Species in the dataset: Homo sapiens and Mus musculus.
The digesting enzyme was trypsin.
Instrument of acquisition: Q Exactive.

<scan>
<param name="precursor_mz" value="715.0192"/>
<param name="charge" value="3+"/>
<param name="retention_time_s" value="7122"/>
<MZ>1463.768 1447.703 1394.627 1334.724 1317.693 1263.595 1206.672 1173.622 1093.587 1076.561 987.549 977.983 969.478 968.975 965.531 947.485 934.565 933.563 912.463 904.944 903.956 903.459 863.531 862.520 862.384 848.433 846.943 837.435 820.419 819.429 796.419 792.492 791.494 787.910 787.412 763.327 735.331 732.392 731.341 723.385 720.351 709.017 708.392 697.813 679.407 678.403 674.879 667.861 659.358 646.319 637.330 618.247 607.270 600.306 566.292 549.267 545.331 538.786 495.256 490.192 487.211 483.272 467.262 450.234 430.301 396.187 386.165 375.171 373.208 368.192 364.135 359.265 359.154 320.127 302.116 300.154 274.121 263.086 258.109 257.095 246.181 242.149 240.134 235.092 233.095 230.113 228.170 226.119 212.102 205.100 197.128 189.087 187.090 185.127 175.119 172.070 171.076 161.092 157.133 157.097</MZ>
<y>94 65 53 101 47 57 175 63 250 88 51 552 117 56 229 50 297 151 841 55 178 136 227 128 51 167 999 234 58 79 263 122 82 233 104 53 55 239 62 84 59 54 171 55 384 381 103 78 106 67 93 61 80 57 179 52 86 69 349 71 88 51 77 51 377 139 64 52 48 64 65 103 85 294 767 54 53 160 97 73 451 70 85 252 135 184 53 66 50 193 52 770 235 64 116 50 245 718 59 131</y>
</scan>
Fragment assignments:
* 246.181 = y2
* 359.265 = y3
* 430.301 = y4
* 545.331 = y5
* 708.392 = y6
* 837.435 = y7
* 965.531 = y8
* 483.272 = y8²⁺
* 1093.587 = y9
* 1206.672 = y10
* 1334.724 = y11
* 1463.768 = y12
* 732.392 = y12²⁺
* 796.419 = y13²⁺
* 846.943 = y14²⁺
* 912.463 = y15²⁺
* 977.983 = y16²⁺
* 189.087 = b2
* 320.127 = b3
* 228.170 = y2-H2O
* 819.429 = y7-H2O
* 1076.561 = y9-NH3
* 538.786 = y9-NH3²⁺
* 1317.693 = y11-NH3
* 659.358 = y11-NH3²⁺
* 723.385 = y12-H2O²⁺
* 787.412 = y13-H2O²⁺
* 787.910 = y13-NH3²⁺
* 903.459 = y15-H2O²⁺
* 903.956 = y15-NH3²⁺
* 968.975 = y16-H2O²⁺
* 969.478 = y16-NH3²⁺
* 171.076 = b2-H2O
* 302.116 = b3-H2O
* 161.092 = a2
* 709.017 = p-H2O³⁺
* 157.133 = internal AL-CO
* 185.127 = internal AL
* 205.100 = internal TM-CO
* 212.102 = internal TQ-H2O
* 230.113 = internal TQ
* 233.095 = internal TM
* 235.092 = internal MM-CO
* 242.149 = internal QI
* 258.109 = internal QE
* 263.086 = internal MM
* 300.154 = internal DAL
* 359.154 = internal TQE
* 364.135 = internal TMM
* 386.165 = internal QEQ
* 487.211 = internal TQEQ
* 490.192 = internal MTQE
* 549.267 = internal QKEY
Top candidate: STMMTQEQIQKEYDALVK
ID confidence: confident, 99%
Modified residues: none
Calculated mass: 2142.0337 Da
Explained intensity: 69%
Protein match: Unconventional myosin-VI (MYO6, Q9UM54)
Protein positions: 887-904
Residues the ladder does not order: S1-T2, V17-K18